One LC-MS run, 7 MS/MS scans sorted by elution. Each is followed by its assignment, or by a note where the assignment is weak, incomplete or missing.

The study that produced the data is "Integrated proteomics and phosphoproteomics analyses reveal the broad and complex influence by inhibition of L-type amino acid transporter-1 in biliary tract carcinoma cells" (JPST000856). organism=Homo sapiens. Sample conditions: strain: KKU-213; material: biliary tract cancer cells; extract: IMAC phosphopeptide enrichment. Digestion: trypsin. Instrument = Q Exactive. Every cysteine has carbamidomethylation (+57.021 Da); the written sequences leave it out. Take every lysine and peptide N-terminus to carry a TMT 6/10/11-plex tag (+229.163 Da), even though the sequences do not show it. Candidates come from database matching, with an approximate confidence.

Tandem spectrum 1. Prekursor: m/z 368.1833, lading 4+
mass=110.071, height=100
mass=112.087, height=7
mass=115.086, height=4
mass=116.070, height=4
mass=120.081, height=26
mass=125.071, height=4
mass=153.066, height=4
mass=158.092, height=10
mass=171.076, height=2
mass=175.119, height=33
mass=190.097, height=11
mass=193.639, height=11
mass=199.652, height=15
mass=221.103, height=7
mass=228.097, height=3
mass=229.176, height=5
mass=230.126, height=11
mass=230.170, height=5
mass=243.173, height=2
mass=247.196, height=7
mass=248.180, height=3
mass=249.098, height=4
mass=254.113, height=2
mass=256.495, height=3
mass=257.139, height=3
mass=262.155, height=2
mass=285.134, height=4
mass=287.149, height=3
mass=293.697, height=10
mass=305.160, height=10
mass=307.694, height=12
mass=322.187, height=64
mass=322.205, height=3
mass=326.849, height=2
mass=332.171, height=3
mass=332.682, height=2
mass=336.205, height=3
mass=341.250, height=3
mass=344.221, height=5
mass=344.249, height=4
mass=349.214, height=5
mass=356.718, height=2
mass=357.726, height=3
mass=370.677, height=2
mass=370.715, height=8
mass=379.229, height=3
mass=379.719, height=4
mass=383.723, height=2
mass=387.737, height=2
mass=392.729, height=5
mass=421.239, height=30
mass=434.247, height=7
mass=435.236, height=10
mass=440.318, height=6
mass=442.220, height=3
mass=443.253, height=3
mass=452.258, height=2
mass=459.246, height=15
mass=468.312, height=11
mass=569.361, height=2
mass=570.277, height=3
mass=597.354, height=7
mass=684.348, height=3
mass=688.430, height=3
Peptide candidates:
#1 RVET(+79.97)SEHFR, probability 80%
#2 RVETS(+79.97)EHFR, probability 15%
The fragments leave the site open.
Marked peaks, assuming the first: 110.071 is immonium H, 112.087 is immonium R-NH3, 120.081 is immonium F, 158.092 is y1-NH3, 175.119 is y1, 193.639 is b1++, 230.126 is y3++, 230.170 is whole tag, 243.173 is b2++, 257.139 is internal HF-CO, 285.134 is internal HF, 305.160 is y2-NH3, 307.694 is b3++, 322.187 is y2, 349.214 is b4-H3PO4++, 392.729 is b5-H3PO4++, 442.220 is y3-NH3, 459.246 is y3, 468.312 is b2-NH3, 570.277 is y4-H2O, 597.354 is b3-NH3

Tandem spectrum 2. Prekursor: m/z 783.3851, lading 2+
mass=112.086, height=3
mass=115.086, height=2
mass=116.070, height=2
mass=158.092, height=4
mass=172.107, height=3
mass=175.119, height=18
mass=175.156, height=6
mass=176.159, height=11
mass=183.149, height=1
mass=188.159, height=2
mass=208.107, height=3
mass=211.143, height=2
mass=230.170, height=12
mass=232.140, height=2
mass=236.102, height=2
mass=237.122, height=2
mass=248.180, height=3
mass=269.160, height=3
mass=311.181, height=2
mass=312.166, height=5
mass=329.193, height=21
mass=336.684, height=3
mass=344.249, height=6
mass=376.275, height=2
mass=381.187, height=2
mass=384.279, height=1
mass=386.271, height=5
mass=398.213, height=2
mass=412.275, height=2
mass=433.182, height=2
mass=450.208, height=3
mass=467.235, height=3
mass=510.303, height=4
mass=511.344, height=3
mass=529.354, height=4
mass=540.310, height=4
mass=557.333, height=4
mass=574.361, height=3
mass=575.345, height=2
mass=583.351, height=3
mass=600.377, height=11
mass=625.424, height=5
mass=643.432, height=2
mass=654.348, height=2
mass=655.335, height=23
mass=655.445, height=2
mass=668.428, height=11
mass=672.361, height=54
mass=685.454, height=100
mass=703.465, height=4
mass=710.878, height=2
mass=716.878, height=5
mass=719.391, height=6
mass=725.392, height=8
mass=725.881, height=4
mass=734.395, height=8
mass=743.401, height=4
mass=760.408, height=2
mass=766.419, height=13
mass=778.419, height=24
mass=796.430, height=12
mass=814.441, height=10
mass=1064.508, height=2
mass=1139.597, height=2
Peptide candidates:
#1 RGNDPLTSS(+79.97)PGR, probability 90%
Marked peaks: 112.086 is immonium R-NH3, 158.092 is y1-NH3, 175.119 is y1, 230.170 is whole tag, 232.140 is y2, 311.181 is y3-H2O, 312.166 is y3-NH3, 329.193 is y3, 386.271 is b1, 398.213 is y4-H3PO4, 540.310 is b3-NH3, 557.333 is b3, 654.348 is b4-H2O, 655.335 is b4-NH3, 672.361 is b4, 734.395 is precursor-H3PO4++, 796.430 is y8-H3PO4, 1139.597 is b9-H3PO4

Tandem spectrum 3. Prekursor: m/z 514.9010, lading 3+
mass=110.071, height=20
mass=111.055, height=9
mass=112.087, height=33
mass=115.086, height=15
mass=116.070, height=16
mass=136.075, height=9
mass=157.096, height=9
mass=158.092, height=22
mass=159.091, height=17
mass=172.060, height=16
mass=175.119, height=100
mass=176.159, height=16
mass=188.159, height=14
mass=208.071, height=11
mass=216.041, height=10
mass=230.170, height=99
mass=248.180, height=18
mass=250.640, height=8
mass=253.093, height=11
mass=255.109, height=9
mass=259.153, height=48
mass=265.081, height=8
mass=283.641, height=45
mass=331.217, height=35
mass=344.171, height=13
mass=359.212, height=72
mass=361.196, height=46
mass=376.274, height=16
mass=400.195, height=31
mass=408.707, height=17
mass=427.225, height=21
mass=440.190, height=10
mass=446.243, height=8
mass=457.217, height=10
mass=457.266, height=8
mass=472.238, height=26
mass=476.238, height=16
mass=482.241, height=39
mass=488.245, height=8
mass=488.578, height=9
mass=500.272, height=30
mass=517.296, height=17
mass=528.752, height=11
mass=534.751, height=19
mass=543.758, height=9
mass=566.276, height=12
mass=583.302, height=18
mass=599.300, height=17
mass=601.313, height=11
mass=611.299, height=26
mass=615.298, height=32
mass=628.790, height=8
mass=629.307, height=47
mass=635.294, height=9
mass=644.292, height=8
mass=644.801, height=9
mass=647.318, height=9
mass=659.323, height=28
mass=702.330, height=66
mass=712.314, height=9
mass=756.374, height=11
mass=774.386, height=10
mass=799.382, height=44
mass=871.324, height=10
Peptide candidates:
#1 ESS(+79.97)NPSDRWR, probability 98%
Marked peaks: 112.087 is immonium R-NH3, 158.092 is y1-NH3, 159.091 is immonium W, 175.119 is y1, 230.170 is whole tag, 250.640 is y3-NH3++, 259.153 is y3++, 331.217 is a1, 344.171 is y2-NH3, 359.212 is b1, 361.196 is y2, 400.195 is y6-NH3++, 408.707 is y6++, 446.243 is b2, 457.217 is y7-NH3++, 482.241 is precursor-H3PO4+++, 500.272 is y3-NH3, 517.296 is y3, 543.758 is y9-H3PO4++, 615.298 is y4-NH3, 629.307 is b4-H3PO4, 702.330 is y5-NH3, 799.382 is y6-NH3

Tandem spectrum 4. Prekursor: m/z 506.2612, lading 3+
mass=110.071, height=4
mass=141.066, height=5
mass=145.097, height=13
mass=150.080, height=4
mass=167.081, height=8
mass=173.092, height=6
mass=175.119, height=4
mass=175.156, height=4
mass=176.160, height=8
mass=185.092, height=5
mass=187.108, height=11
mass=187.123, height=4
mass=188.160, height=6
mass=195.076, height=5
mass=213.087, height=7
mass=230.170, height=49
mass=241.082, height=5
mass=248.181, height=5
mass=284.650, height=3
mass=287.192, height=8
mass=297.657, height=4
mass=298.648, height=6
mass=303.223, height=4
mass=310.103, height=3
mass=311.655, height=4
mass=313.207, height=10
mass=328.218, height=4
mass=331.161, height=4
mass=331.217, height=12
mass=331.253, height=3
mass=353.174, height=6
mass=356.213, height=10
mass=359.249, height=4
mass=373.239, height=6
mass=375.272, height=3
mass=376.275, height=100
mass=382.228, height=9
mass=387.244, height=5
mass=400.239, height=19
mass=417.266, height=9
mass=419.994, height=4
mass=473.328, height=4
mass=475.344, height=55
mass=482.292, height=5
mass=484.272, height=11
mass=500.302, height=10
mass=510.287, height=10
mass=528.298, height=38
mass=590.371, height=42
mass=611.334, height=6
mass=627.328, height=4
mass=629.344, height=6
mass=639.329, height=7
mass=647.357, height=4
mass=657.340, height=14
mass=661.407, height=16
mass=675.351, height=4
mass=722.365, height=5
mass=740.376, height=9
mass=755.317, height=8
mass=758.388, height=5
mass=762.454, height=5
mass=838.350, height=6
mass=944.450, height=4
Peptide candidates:
#1 TS(+79.97)QETADVK, probability 98%
Marked peaks: 145.097 is internal TA-CO, 173.092 is internal TA, 230.170 is whole tag, 303.223 is a1, 331.217 is b1, 359.249 is y1-NH3, 376.275 is y1, 400.239 is b2-H3PO4, 475.344 is y2, 510.287 is y7++, 528.298 is b3-H3PO4, 590.371 is y3, 657.340 is b4-H3PO4, 661.407 is y4, 755.317 is b4, 758.388 is b5-H3PO4, 762.454 is y5, 838.350 is b5-H2O, 944.450 is b7-H3PO4

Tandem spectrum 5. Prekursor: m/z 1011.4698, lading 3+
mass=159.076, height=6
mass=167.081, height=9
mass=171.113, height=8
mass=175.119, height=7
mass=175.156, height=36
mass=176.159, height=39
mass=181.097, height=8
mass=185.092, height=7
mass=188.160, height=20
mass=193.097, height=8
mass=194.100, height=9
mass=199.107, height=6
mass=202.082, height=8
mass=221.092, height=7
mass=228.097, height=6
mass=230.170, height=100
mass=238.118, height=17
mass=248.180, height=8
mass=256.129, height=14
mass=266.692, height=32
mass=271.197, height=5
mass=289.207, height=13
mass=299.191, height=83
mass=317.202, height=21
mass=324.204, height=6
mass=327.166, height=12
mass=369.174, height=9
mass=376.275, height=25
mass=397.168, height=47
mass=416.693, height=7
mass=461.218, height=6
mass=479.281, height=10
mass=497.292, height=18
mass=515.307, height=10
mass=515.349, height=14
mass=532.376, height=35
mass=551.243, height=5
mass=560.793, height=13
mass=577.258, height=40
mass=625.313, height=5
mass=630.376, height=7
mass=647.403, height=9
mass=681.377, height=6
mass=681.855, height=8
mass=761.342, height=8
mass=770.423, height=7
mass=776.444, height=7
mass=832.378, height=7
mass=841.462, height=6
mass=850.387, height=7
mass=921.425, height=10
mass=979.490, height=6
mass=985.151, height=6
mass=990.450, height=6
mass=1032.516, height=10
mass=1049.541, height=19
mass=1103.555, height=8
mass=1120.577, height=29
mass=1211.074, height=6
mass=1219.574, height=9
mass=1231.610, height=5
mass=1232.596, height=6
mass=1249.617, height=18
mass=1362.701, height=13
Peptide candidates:
#1 S(+79.97)PTPSAASSSASNSELEAGSEEDRK, probability 75%
#2 SPT(+79.97)PSAASSSASNSELEAGSEEDRK, probability 15%
The fragments leave the site open.
Marked peaks, assuming the first: 159.076 is internal SA, 167.081 is internal PS-H2O, 171.113 is internal PT-CO, 181.097 is internal PT-H2O, 185.092 is internal PS, 199.107 is internal PT, 202.082 is internal SN, 230.170 is whole tag, 238.118 is internal PSA-H2O, 256.129 is internal PSA, 266.692 is y2++, 324.204 is y3++, 327.166 is internal PSAA, 369.174 is a1, 376.275 is y1, 397.168 is b1, 497.292 is b3-H3PO4, 515.349 is y2-NH3, 532.376 is y2, 560.793 is y8++, 577.258 is b3-H2O, 625.313 is y9++, 630.376 is y3-NH3, 647.403 is y3, 681.377 is b5-H3PO4, 681.855 is y10++, 761.342 is b5-H2O, 776.444 is y4, 832.378 is b6-H2O, 850.387 is b6, 921.425 is b7, 990.450 is b8-H2O, 1032.516 is y7-NH3, 1049.541 is y7, 1103.555 is y8-NH3, 1120.577 is y8, 1219.574 is y22++, 1231.610 is y9-H2O, 1232.596 is y9-NH3, 1249.617 is y9, 1362.701 is y10

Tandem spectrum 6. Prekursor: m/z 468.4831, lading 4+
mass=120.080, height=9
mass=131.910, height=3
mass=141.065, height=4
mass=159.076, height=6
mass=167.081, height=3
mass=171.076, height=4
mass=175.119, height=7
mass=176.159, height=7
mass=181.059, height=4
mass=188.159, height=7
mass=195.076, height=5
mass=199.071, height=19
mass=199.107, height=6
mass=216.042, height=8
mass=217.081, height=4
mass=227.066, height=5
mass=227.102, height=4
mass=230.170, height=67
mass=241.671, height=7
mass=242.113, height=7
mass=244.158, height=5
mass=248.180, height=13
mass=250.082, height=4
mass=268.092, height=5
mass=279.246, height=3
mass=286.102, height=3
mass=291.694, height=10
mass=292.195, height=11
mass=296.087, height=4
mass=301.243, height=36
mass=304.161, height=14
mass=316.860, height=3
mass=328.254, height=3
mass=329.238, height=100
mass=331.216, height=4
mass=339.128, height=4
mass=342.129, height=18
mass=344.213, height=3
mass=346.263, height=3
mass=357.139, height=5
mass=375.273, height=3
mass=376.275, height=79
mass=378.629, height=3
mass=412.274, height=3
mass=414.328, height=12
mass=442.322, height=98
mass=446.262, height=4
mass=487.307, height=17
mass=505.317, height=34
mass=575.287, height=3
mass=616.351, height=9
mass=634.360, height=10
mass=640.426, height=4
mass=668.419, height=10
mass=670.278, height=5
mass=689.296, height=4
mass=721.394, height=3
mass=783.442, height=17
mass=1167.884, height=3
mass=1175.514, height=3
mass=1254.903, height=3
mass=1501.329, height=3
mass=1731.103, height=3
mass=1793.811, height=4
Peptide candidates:
#1 VIPEDAS(+79.97)ESEEK, probability 90%
#2 VIPEDASES(+79.97)EEK, probability 5%
The fragments leave the site open.
Marked peaks, assuming the first: 199.071 is internal ES-H2O, 199.107 is internal PE-CO, 217.081 is internal ES, 227.102 is internal PE, 230.170 is whole tag, 244.158 is y2-H2O++, 301.243 is a1, 329.238 is b1, 342.129 is internal PED, 376.275 is y1, 414.328 is a2, 442.322 is b2, 487.307 is y2-H2O, 505.317 is y2, 616.351 is y3-H2O, 634.360 is y3, 640.426 is a4, 668.419 is b4, 721.394 is y4, 783.442 is b5

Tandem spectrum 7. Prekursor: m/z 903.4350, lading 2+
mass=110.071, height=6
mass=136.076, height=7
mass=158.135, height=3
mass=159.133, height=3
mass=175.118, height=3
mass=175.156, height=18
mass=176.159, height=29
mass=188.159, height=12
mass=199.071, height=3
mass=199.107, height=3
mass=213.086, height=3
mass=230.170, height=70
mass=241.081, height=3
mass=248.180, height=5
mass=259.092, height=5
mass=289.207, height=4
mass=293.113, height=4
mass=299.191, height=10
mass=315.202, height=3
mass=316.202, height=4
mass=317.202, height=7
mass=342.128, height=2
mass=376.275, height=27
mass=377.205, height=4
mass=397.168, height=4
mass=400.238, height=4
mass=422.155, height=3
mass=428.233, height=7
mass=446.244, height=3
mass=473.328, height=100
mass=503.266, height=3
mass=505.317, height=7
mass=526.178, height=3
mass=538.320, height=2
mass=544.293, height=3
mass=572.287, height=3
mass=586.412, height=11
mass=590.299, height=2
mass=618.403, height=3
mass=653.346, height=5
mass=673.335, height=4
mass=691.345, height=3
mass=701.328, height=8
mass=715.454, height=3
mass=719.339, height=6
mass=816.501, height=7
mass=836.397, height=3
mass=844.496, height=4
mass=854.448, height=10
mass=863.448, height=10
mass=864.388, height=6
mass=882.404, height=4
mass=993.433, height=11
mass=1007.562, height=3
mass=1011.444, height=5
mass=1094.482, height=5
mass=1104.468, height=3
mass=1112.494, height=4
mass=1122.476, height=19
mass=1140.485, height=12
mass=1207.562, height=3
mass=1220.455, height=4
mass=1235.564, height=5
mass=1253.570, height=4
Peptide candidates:
#1 SEGS(+79.97)EYEEIPK, probability 99%
Marked peaks: 136.076 is immonium Y, 230.170 is whole tag, 241.081 is internal EE-H2O, 259.092 is internal EE, 289.207 is a1, 293.113 is internal EY, 317.202 is b1, 376.275 is y1, 422.155 is internal EYE, 428.233 is b2-H2O, 446.244 is b2, 473.328 is y2, 503.266 is b3, 572.287 is b4-H3PO4, 586.412 is y3, 701.328 is b5-H3PO4, 715.454 is y4, 844.496 is y5, 854.448 is precursor-H3PO4++, 864.388 is b6-H3PO4, 993.433 is b7-H3PO4, 1007.562 is y6, 1122.476 is b8-H3PO4, 1220.455 is b8, 1235.564 is b9-H3PO4